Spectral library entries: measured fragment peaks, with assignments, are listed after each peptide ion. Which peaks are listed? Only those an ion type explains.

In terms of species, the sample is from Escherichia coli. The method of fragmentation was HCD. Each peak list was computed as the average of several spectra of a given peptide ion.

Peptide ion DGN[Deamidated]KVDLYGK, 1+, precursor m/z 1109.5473
84.081 | 100% [immonium K-NH3]
129.102 | 77% [y1-H2O]
204.134 | 32% [y2]
244.129 | 34% [int N[Deamidated]K]
480.279 | 63% [y4]
515.245 | 48% [b5]
595.308 | 77% [y5]
630.271 | 69% [b6]
694.376 | 50% [y6]
715.359 | 24% [a7]
743.356 | 75% [b7]
822.471 | 79% [y7]
906.416 | 59% [b8]
1091.533 | 40% [precursor-H2O]
Assignment confidence: 0.99

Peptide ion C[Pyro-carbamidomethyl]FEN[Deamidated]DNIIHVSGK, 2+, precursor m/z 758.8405
110.072 | 48% [immonium H]
120.081 | 56% [immonium F]
129.102 | 68% [y1-H2O]
130.087 | 23% [y1-NH3]
147.113 | 39% [y1]
186.124 | 12% [y2-H2O]
187.108 | 8% [y2-NH3]
199.181 | 11% [int II-CO]
200.139 | 12% [int NI-CO]
204.134 | 35% [y2]
209.140 | 15% [int HV-CO]
227.176 | 12% [int II]
228.134 | 10% [int NI]
230.077 | 9% [int DN]
231.061 | 8% [int N[Deamidated]D]
237.135 | 23% [int HV]
251.150 | 17% [int IH]
263.085 | 100% [a2]
291.080 | 27% [b2]
291.166 | 85% [y3]
324.166 | 8% [int HVS]
342.093 | 14% [int EN[Deamidated]D-H2O]
345.104 | 28% [int N[Deamidated]DN]
350.219 | 14% [int IHV]
360.104 | 10% [int EN[Deamidated]D]
390.235 | 45% [y4]
420.122 | 21% [b3]
458.189 | 10% [int N[Deamidated]DNI]
491.770 | 15% [y9^2]
509.284 | 9% [y5-H2O]
527.294 | 80% [y5]
549.283 | 24% [y10^2]
604.798 | 7% [y11-H2O^2]
640.378 | 56% [y6]
650.179 | 9% [b5]
753.464 | 14% [y7]
764.220 | 10% [b6]
867.507 | 21% [y8]
877.302 | 25% [b7]
982.533 | 11% [y9]
1097.559 | 26% [y10]
1127.444 | 15% [b9]
Assignment confidence: 0.99

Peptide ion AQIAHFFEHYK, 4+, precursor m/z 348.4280
101.071 | 5% [immonium Q]
102.055 | 10% [immonium E]
110.072 | 100% [immonium H]
120.081 | 89% [immonium F]
129.102 | 29% [y1-H2O]
130.086 | 18% [y1-NH3]
136.076 | 42% [immonium Y]
147.113 | 26% [y1]
157.134 | 9% [int IA-CO]
181.109 | 14% [int AH-CO]
183.077 | 13% [b2-NH3]
185.129 | 4% [int IA]
200.103 | 11% [b2]
209.104 | 39% [int AH]
224.121 | 5% [y3^2]
249.098 | 9% [int EH-H2O]
257.139 | 5% [int HF-CO]
267.108 | 7% [int EH]
273.134 | 5% [int HY-CO]
285.134 | 7% [int HF]
292.165 | 4% [y2-H2O]
301.129 | 10% [int HY]
310.176 | 22% [y2]
322.188 | 5% [int IAH]
336.496 | 5% [y7^3]
356.171 | 8% [int AHF]
414.178 | 7% [int FEH]
435.711 | 5% [y6^2]
447.235 | 14% [y3]
504.239 | 11% [y7^2]
539.759 | 8% [y8^2]
558.267 | 4% [y4-H2O]
576.278 | 9% [y4]
723.346 | 14% [y5]
724.340 | 7% [y5 M+1]
870.414 | 18% [y6]
Assignment confidence: 0.99